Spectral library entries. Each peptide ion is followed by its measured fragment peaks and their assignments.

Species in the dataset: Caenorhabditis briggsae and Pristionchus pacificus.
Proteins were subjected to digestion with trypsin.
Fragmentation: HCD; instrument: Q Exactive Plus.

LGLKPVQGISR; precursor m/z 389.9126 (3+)
84.045: 9 [Imm-Q-NH3]
84.050: 1
84.082: 12 [Imm-K-NH3]
86.097: 100 [Imm-L/I]
96.464: 1
101.072: 7 [Imm-Q]
102.055: 11
104.017: 3
120.081: 17
129.066: 2
129.102: 72
130.087: 4
136.076: 2
143.118: 53 [a2]
147.113: 8
149.023: 4
167.035: 1
169.134: 4 [int. PV-CO]
171.113: 18 [b2]
173.129: 1 [int. IS-CO]
175.119: 4 [y1]
187.144: 2
197.129: 18 [int. PV]
201.124: 4 [int. IS]
215.139: 20
221.129: 14
223.064: 2
225.123: 4
229.119: 1
233.165: 2
234.124: 1
242.187: 2 [int. LK]
243.134: 2
245.125: 2 [y2-NH3]
246.181: 1
249.123: 3
258.144: 3 [int. GIS]
262.119: 2
262.152: 5 [y2]
265.650: 10
271.656: 2 [y5-H2O²⁺]
276.132: 1
276.158: 3
281.199: 1
290.713: 5
294.181: 1
299.208: 1 [int. GLK]
304.675: 7
325.187: 1 [int. PVQ]
333.213: 4 [y9³⁺]
355.071: 2
357.069: 1
361.216: 2
363.167: 1
372.203: 3
375.234: 2 [y3]
378.723: 5 [y7²⁺]
423.223: 3
432.257: 21 [y4]
434.257: 3 [y8-NH3²⁺]
442.769: 8 [y8²⁺]
444.238: 2
461.273: 4
467.337: 2
486.288: 1
514.282: 1
519.311: 3 [y10-NH3²⁺]
520.242: 3
523.325: 1
527.822: 15 [y10²⁺]
530.295: 10
537.268: 19
543.288: 3 [y5-NH3]
551.294: 1
552.312: 2
560.316: 5 [y5]
608.338: 26
623.386: 1
650.349: 2
659.383: 2 [y6]
739.411: 5 [y7-NH3]
756.437: 32 [y7]
793.496: 1 [b8]
Est. probability: 99%

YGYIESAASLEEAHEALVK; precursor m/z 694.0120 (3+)
147.065: 2
147.113: 18 [y1]
148.076: 3
159.076: 4 [int. SA]
165.076: 6
171.149: 83
173.129: 3 [int. SL-CO]
175.119: 3
185.165: 7 [int. LV-CO]
193.098: 13 [a2]
199.071: 3
199.144: 52
199.181: 7
201.123: 7 [int. SL]
213.160: 6 [int. LV]
215.139: 6 [int. IE-CO]
221.092: 30 [b2]
227.175: 2
229.119: 6
230.113: 4 [int. SAA]
243.134: 11 [int. IE]
246.181: 12 [y2]
249.160: 23 [int. YI-CO]
270.109: 6 [int. ESA-H2O]
277.155: 8 [int. YI]
288.119: 5 [int. ESA]
314.171: 37 [int. EAL]
328.187: 3
330.166: 4 [int. IES]
334.176: 5 [int. GYI]
339.134: 7
341.146: 3
342.203: 4
356.160: 3 [a3]
359.156: 4 [int. ESAA]
359.267: 5 [y3]
383.194: 2
384.156: 50 [b3]
385.207: 3
399.262: 7
406.197: 3 [int. YIE]
412.220: 3
427.257: 11
428.175: 4
430.302: 6 [y4]
441.272: 6
452.218: 2
463.221: 2 [int. GYIE]
469.244: 11 [a4]
472.243: 3
478.267: 27
497.244: 4 [b4]
523.252: 3
540.342: 6
541.270: 4
544.821: 4
549.304: 36
559.346: 6 [y5]
569.810: 5 [y10²⁺]
577.785: 2
598.288: 3
611.376: 3
613.327: 12 [y11²⁺]
648.844: 15 [y12²⁺]
662.389: 32
684.362: 13 [y13²⁺]
688.335: 4 [parent-NH3³⁺]
696.405: 10 [y6]
718.873: 3 [y14-H2O²⁺]
719.361: 4 [y14-NH3²⁺]
727.879: 32 [y14²⁺]
731.420: 3
742.388: 3
767.444: 9 [y7]
775.475: 14
783.395: 17 [y15-H2O²⁺]
792.400: 56 [y15²⁺]
839.936: 3 [y16-H2O²⁺]
848.942: 29 [y16²⁺]
890.499: 100
896.486: 12 [y8]
930.470: 7 [y17²⁺]
935.450: 5
935.940: 4
950.480: 2 [y18-NH3²⁺]
958.982: 12 [y18²⁺]
989.579: 8
990.565: 3
1001.558: 3
1025.529: 22 [y9]
1088.637: 9
1138.609: 13 [y10]
1160.618: 5
1209.580: 3
1225.650: 20 [y11]
1296.682: 9 [y12]
1338.619: 3
1367.732: 3
1437.698: 2
1454.754: 5 [y14]
Est. probability: 99%